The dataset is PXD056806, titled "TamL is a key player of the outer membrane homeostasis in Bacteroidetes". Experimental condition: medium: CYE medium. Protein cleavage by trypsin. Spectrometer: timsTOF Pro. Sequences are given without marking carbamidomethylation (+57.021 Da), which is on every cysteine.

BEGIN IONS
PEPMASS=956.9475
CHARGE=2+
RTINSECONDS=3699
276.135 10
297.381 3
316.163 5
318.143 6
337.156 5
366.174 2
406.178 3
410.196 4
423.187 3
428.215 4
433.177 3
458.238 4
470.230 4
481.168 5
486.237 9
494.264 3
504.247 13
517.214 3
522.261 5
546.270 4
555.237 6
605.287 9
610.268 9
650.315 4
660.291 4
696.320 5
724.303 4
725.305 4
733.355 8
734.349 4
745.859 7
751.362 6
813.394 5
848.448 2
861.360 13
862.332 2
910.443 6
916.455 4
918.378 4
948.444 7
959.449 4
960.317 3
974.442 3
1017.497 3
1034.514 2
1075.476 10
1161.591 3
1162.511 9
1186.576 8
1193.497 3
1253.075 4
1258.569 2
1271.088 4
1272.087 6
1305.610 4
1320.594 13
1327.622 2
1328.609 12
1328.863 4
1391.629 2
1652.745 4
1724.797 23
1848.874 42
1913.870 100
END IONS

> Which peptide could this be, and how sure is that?
STFSVAGTSTLHDWEM[Oxidation]K
Confidence: 90%

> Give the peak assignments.
b3-H2O+ (318.143) | b4+ (423.187) | a5+ (494.264) | b5-H2O+ (504.247) | b5+ (522.261) | b7+ (650.315) | y12++ (696.320) | y5+ (724.303) | b8-H2O+ (733.355) | b14++ (745.859) | b8+ (751.362) | y6+ (861.360) | y7-CH4SO+ (910.443) | precursor-NH3++ (948.444) | y7+ (974.442) | b11-H2O+ (1034.514) | y8+ (1075.476) | y9+ (1162.511) | y11+ (1320.594) | y12-CH4SO+ (1327.622) | y12+ (1391.629) | y15+ (1724.797)

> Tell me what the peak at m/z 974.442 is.
The identity of the m/z 974.442 peak is y7+: the last 7 residues (LHDWEMK), charge 1+.

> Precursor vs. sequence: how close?
The calculated m/z equals 956.9409; accordingly, the error equals +6.9 ppm.

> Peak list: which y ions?
y5, y6, y7, y8, y9, y11, y12 and y15.

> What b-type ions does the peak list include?
b4, b5, b7, b8 and b14.